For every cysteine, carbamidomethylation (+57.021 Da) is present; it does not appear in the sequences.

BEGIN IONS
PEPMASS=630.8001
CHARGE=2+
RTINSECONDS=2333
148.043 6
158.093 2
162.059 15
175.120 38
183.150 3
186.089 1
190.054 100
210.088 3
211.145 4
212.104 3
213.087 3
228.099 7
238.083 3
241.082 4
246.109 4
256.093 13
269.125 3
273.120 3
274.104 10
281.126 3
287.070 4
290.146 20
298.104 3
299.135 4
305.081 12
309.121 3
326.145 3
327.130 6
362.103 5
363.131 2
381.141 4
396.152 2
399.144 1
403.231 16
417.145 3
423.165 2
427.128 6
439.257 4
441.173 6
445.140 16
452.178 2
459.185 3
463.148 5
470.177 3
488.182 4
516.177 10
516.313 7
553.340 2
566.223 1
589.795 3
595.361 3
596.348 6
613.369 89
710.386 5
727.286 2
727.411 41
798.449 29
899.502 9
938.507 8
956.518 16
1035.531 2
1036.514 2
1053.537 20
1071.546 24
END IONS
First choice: [Carbamyl]-M[Oxidation]NGTANPLLDR, 90%
Mods: carbamylation on the N-terminus and oxidation on M1 | Molecular formula: C50H85N17O19S | Precursor error: -5.7 ppm | Share of listed intensity explained: 51% | Bonds covered: 9 of 10 | Taxon: Homo sapiens | Observed mass: 1259.586 Da
Peak identities:
* 175.120 = y1
* 290.146 = y2
* 403.231 = y3
* 516.313 = y4
* 613.369 = y5
* 727.411 = y6
* 798.449 = y7
* 899.502 = y8
* 956.518 = y9
* 158.093 = y1-NH3
* 273.120 = y2-NH3
* 595.361 = y5-H2O
* 596.348 = y5-NH3
* 710.386 = y6-NH3
* 938.507 = y9-H2O
* 1053.537 = y10-NH3
* 727.286 = b7-H2O
* 183.150 = internal PL-CO
* 186.089 = internal AN
* 211.145 = internal PL
* 212.104 = internal NP
* 439.257 = internal PLLD

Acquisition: Source organism: Homo sapiens. Digestion of the proteins employed trypsin. Peptides were fragmented with HCD.